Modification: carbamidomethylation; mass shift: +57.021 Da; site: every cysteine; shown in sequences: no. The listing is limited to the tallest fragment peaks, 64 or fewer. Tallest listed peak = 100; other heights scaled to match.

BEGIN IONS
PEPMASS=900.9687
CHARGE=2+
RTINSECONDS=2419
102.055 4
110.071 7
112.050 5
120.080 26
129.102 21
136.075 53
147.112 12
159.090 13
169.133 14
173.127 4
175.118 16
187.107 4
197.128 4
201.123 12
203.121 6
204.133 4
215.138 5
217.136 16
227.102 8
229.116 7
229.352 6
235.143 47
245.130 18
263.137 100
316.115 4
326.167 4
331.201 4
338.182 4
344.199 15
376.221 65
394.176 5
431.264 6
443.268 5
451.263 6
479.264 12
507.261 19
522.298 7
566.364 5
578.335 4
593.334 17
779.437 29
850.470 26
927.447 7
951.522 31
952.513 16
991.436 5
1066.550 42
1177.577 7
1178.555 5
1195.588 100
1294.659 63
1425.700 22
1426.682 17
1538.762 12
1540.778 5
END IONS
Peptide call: YVLMVEDTASVAALYR - 90%
Mods: none | Chemical formula: C81H129N19O25S | Theoretical neutral mass: 1799.9128 Da | Precursor error: +5.6 ppm | Share of listed intensity explained: 76% | Backbone bonds with an ion: 13 of 15 | Protein: Regulatory protein LuxO (luxO, A0A0H5VZM1) | Residues: 12-27 | Organism: Vibrio cholerae | Measured neutral mass: 1799.923 Da | Residues the ladder does not order: Y1-V2, S10-V11
Peak annotations: b2 263.137 | y11 1195.588 | b3 376.221 | y12 1294.659 | imm Y 136.075 | a2 235.143 | y10 1066.550 | y9 951.522 | y7 779.437 | y8 850.470 | y13 1425.700 | b4 507.261 | b2-H2O 245.130 | y5 593.334 | y1 175.118 | internal VLM 344.199 | a4 479.264 | y14 1538.762 | internal VE-CO 201.123 | internal VE 229.116 | y11-H2O 1177.577 | y4 522.298 | y3 451.263 | y11-NH3 1178.555 | internal VLMV 443.268 | imm E 102.055 | y2 338.182 | internal SV 187.107

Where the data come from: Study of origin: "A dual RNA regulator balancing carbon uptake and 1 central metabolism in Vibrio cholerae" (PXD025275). The analysed material came from Vibrio cholerae O1 biovar El Tor str. N16961. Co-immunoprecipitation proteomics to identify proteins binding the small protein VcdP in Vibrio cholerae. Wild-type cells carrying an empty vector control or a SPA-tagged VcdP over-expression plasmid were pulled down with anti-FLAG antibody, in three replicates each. Sample conditions: material: cell lysate immunoprecipitate; genotype: wild type with SPA-tagged vcdP over-expression plasmid; treatment: anti-FLAG pull-down; medium: LB; time: mid-log phase. The sample was digested using trypsin. The instrument in this experiment was Q Exactive Plus; ions were fragmented by HCD.